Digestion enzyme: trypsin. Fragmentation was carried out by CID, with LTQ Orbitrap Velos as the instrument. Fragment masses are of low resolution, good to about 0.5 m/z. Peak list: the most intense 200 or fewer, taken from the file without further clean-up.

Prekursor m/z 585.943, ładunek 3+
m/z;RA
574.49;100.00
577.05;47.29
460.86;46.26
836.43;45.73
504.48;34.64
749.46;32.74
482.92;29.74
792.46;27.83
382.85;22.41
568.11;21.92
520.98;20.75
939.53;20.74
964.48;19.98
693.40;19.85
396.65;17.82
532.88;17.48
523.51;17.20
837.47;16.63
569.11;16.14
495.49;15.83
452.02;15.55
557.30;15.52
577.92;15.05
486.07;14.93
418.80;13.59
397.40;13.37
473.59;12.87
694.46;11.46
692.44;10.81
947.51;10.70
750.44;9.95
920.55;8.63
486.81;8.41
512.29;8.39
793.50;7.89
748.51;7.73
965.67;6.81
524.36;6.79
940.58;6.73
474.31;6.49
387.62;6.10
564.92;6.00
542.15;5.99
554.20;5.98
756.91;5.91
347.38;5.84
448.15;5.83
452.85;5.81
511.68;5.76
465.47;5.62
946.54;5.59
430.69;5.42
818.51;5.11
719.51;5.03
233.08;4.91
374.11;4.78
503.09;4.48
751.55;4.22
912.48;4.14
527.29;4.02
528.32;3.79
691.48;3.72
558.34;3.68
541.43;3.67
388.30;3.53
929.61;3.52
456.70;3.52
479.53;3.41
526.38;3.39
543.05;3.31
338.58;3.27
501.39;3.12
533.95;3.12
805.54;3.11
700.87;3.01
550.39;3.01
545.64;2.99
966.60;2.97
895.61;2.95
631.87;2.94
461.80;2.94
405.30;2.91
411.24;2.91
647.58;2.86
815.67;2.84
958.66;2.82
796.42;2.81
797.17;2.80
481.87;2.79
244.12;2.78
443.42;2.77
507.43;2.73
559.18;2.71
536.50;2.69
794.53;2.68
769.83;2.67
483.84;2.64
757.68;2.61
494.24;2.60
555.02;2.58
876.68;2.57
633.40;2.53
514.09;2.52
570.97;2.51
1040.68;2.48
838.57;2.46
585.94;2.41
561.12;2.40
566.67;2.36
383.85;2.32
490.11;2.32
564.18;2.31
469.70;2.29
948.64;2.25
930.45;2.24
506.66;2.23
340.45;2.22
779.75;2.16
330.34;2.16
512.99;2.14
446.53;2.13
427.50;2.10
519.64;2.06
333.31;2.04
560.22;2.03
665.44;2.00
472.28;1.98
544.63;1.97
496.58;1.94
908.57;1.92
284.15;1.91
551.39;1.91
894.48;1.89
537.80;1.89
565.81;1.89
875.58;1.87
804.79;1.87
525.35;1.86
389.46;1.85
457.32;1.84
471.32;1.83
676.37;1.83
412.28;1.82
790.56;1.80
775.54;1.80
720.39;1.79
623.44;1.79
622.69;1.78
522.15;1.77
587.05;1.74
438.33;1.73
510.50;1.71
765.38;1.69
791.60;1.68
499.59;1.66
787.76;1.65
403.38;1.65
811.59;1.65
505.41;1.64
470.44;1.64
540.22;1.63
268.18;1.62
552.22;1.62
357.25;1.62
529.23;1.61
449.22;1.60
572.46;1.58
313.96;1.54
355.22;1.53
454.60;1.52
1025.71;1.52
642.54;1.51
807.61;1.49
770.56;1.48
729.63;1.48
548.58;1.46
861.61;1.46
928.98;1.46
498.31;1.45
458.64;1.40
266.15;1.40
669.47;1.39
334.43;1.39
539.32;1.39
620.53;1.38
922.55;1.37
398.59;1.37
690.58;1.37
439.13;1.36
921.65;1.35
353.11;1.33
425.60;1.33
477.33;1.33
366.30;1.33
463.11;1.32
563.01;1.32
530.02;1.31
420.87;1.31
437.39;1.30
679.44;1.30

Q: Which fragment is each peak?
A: y6 at 692.44, y7 at 749.46, y8 at 836.43, y8^2+ at 418.80, y9 at 964.48, y9^2+ at 482.92, y11^2+ at 568.11, b2 at 244.12, b4 at 494.24, b6 at 693.40, b7 at 792.46, b8 at 920.55, b8^2+ at 460.86, b9^2+ at 504.48, b8-H2O^2+ at 452.02, b9-H2O^2+ at 495.49, b6 isotope at 694.46, y7 isotope at 750.44, b7 isotope at 793.50, y8 isotope at 837.47, b8 isotope at 921.65, y9 isotope at 965.67

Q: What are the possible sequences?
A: DQIHQAVQSGDEETAK, probability 99%

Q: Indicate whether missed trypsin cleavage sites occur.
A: Missed sites: 0.

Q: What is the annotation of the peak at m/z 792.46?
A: Identity of m/z 792.46: b7 - the first 7 residues (DQIHQAV), charge 1+.